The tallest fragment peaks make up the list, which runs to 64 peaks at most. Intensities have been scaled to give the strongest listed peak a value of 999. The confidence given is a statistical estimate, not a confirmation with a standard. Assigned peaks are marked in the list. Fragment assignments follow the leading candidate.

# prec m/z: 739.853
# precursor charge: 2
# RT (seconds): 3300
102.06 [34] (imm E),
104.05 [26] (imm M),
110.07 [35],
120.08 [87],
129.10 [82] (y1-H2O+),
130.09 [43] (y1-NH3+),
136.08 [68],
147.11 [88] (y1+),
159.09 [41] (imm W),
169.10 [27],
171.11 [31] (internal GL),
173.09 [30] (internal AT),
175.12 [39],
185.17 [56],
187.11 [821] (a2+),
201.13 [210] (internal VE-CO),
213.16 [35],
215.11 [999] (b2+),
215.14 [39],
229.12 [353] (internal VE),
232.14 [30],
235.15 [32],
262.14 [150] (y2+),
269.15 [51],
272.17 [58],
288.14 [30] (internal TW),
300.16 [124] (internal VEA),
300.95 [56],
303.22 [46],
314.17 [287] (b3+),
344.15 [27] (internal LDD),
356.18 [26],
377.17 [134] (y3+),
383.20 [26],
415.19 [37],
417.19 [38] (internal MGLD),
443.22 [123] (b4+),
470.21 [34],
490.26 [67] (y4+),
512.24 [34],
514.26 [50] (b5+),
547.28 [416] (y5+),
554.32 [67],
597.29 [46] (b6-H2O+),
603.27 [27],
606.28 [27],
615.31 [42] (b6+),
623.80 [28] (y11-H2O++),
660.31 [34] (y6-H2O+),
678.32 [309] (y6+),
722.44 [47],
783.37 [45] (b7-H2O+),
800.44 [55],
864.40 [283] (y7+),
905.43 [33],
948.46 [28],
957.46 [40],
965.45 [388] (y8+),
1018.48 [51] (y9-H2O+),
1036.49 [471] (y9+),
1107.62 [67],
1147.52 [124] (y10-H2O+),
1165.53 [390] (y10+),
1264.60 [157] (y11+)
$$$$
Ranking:
1. DVVEATWMGLDDK (99%)
Modified residues: none | Neutral mass: 1477.691 Da | Residues whose order the peaks leave open: D1-V2

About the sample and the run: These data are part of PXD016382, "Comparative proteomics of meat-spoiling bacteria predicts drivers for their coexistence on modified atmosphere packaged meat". The protease here was trypsin. Measured on Q Exactive HF-X (HCD).